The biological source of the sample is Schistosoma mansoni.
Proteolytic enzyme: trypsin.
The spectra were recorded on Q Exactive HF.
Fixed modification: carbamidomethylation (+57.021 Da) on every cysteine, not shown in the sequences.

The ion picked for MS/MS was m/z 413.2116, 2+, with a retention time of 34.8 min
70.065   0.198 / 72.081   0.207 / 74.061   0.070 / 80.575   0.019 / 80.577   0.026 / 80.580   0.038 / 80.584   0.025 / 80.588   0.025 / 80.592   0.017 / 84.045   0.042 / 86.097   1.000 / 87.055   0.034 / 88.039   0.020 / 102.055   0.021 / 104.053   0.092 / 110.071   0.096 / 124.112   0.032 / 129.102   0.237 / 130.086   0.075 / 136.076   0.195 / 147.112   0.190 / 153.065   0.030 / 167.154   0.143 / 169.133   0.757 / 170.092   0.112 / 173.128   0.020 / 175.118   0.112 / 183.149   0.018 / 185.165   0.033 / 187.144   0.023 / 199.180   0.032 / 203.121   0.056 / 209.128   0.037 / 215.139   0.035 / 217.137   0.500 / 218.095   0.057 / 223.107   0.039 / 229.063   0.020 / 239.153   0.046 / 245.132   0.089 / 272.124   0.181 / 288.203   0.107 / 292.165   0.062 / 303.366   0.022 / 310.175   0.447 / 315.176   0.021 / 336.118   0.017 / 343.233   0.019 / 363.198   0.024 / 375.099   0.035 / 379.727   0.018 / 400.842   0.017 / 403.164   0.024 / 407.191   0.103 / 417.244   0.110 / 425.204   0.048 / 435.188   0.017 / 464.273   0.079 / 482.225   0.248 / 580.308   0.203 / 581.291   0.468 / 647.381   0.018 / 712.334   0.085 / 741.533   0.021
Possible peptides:
1) LMVGDYK (secure)
Mods: none
Bond coverage: 6 of 6
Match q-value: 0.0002
Protein match: Membrane attack complex inhibition factor (G4VAS6)
Observed mass: 824.409 Da
Peak identities:
- 72.081: immonium V
- 86.097: immonium L/I
- 88.039: immonium D
- 104.053: immonium M
- 129.102: y1-H2O
- 130.086: y1-NH3
- 136.076: immonium Y
- 147.112: y1
- 217.137: a2
- 245.132: b2
- 272.124: internal-VGD
- 292.165: y2-H2O
- 310.175: y2
- 336.118: internal-GDY
- 403.164: internal-MVGD
- 407.191: y3-H2O
- 425.204: y3
- 435.188: internal-VGDY
- 482.225: y4
- 581.291: y5
- 712.334: y6